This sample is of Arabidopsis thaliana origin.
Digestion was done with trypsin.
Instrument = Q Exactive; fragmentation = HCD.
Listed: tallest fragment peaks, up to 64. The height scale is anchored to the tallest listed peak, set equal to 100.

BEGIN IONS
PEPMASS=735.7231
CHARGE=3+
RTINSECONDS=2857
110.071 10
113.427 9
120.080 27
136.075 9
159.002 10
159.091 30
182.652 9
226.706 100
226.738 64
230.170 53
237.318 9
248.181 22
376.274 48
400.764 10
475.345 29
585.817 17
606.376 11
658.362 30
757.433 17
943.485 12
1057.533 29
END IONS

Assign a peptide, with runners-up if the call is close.
  (tmt)-GELEVADNLWNEMVK(tmt) (99%)

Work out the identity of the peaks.
159.091 -> immonium W; 230.170 -> tag ion; 376.274 -> y1; 475.345 -> y2; 606.376 -> y3; 658.362 -> b4; 757.433 -> b5; 943.485 -> b7; 1057.533 -> b8

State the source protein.
Small ribosomal subunit protein mL103 (rPPR7) (At4g36680, Q9M065), residues 223 to 237 (not unique: other genes encoding it, 1).

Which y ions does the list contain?
y1, y2 and y3.